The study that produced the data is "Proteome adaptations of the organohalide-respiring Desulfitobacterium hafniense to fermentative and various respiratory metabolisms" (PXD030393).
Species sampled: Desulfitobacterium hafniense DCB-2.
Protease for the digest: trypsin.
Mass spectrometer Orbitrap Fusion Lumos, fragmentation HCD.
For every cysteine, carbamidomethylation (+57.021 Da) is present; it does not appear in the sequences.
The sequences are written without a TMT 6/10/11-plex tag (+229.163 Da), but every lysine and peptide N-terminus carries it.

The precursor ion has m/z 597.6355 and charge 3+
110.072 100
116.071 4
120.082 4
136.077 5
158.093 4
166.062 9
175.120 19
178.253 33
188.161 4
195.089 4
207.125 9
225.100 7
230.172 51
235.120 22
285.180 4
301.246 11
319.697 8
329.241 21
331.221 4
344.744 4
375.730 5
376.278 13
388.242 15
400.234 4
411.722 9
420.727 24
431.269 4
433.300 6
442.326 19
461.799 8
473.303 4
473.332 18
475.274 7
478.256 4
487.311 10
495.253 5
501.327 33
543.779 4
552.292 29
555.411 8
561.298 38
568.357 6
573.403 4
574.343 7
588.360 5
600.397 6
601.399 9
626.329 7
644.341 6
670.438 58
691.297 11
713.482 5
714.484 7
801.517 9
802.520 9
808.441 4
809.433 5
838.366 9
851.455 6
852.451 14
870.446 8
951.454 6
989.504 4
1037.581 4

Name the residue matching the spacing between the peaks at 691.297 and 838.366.
Taking the difference yields 147.069, in agreement with phenylalanine (F), residue mass 147.068.

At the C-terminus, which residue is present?
It is arginine (R).

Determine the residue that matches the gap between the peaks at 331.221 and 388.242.
The gap comes to 57.021. The residue that fits is glycine (G), residue mass 57.021.

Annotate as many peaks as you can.
- 175.12: y(1) +R
- 225.10: y(3) 2+ +NC
- 691.30: y(6) +GQG
- 838.37: y(7) +F
- 951.45: y(8) +L
- 331.22: b(1) +T
- 388.24: b(2) +G
- 501.33: b(3) +I
- 319.70: b(4) 2+ +H
- 420.73: b(6) 2+ +SD
- 158.09: y(1)-NH3
- 411.72: b(6)-H2O 2+
- 473.33: a(3)
- 110.07: imm. H
- 120.08: imm. F
- 230.17: whole tag

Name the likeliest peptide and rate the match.
TGIHSDLFGQGNCR
P(correct): 99%

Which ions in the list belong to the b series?
b1, b2, b3, b4 and b6.

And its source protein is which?
Addiction module toxin, RelE/StbE family (Dhaf_3186, B8G1F4), residues 83 to 96.